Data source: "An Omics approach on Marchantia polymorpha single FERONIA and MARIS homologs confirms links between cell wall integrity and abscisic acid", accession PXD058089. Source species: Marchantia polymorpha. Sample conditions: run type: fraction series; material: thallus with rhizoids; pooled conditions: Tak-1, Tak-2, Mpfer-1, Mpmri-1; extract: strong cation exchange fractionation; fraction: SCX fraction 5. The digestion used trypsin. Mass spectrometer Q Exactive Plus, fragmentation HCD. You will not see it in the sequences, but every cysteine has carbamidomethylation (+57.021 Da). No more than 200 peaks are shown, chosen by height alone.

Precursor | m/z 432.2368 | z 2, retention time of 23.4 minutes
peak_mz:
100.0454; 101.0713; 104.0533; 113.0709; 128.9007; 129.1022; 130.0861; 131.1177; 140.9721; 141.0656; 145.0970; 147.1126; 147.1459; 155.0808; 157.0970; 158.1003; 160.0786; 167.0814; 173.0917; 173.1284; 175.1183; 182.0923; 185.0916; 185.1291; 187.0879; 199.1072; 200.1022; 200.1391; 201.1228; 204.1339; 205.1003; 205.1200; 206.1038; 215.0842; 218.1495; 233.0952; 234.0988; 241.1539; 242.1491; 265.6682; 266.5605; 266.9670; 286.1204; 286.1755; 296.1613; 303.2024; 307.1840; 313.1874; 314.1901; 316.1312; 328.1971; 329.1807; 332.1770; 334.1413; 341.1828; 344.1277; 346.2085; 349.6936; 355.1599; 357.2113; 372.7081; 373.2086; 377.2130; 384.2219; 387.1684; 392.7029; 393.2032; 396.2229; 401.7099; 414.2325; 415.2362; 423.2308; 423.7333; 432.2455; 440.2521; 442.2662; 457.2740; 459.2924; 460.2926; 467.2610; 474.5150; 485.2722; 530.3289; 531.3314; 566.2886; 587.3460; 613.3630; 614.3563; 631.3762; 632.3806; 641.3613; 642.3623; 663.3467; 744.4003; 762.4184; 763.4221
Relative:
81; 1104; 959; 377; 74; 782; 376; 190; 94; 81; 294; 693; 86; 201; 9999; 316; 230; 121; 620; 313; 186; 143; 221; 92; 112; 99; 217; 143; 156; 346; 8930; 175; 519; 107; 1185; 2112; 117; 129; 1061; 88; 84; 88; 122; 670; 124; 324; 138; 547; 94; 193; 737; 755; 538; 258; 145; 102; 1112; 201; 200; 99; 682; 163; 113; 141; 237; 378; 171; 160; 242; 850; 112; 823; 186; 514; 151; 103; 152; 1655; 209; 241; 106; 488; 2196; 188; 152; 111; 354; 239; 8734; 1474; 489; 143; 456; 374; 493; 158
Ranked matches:
1) TMTALQAK [0.99]
PTMs: none
Formula: C36H66N10O12S
Precursor mass error: +0.9 ppm
Share of listed intensity explained: 69%
Cleavages seen: 7 of 7
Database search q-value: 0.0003
Ion assignments:
101.07	imm(Q)
104.05	imm(M)
129.10	y1-H2O
130.09	y1-NH3
145.10	int(TA-CO)
147.11	y1
155.08	int(TA-H2O)
173.09	int(TA)
185.13	int(AL)
200.10	int(QA)
200.14	y2-H2O
201.12	y2-NH3
205.10	a2
206.10	a2 M+1
215.08	b2-H2O
218.15	y2
233.10	b2
234.10	b2 M+1
242.15	int(LQ)
265.67	y5++
286.18	int(TAL)
307.18	y6-H2O++
313.19	int(ALQ)
314.19	int(ALQ) M+1
316.13	b3-H2O
328.20	y3-H2O
329.18	y3-NH3
334.14	b3
346.21	y3
372.71	y7-H2O++
373.21	y7-H2O++ M+1
384.22	int(ALQA)
387.17	b4-H2O
414.23	int(TALQ)
415.24	int(TALQ) M+1
423.23	p-H2O++
423.73	p-H2O++ M+1
442.27	y4-NH3
459.29	y4
460.29	y4 M+1
530.33	y5
531.33	y5 M+1
613.36	y6-H2O
614.36	y6-NH3
631.38	y6
632.38	y6 M+1
744.40	y7-H2O
762.42	y7
763.42	y7 M+1